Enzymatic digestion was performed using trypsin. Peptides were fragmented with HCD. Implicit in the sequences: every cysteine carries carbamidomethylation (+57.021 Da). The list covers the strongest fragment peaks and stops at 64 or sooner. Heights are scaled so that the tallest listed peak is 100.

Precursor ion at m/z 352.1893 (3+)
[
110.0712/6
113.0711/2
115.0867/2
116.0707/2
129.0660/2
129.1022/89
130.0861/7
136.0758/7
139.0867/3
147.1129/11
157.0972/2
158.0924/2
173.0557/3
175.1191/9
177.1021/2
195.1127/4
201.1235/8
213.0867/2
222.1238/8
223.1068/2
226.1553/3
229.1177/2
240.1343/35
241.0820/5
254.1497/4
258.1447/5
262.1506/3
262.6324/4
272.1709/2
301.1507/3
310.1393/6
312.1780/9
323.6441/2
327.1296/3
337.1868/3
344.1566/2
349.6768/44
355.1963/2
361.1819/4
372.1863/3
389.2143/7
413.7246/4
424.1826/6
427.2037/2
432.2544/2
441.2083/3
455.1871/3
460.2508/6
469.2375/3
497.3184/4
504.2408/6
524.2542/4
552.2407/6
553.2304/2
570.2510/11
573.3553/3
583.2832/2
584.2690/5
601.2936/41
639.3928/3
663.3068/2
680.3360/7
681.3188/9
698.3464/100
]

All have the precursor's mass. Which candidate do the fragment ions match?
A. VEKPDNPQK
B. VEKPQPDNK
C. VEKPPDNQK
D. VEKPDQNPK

C; VEKPPDNQK. Ion matches (b and y): 7 for A, 7 for B, 10 for C and 7 for D.

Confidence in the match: 99%
Fragment annotation: 147.1129 is y(1) +K, 389.2143 is y(3) +NQ, 195.1127 is y(3)^2, 504.2408 is y(4) +D, 601.2936 is y(5) +P, 301.1507 is y(5)^2, 698.3464 is y(6) +P, 349.6768 is y(6)^2, 413.7246 is y(7)^2 +K, 229.1177 is b(2) +VE, 129.1022 is y(1)-H2O, 130.0861 is y(1)-NH3, 258.1447 is y(2)-NH3, 372.1863 is y(3)-NH3, 583.2832 is y(5)-H2O, 584.2690 is y(5)-NH3, 680.3360 is y(6)-H2O, 681.3188 is y(6)-NH3, 469.2375 is y(8)-H2O^2, 201.1235 is a(2), 213.0867 is int(PD), 226.1553 is int(KP), 310.1393 is int(PPD), 327.1296 is int(PDN), 337.1868 is int(EKP-H2O), 355.1963 is int(EKP), 424.1826 is int(PPDN), 455.1871 is int(PDNQ), 552.2407 is int(PPDNQ)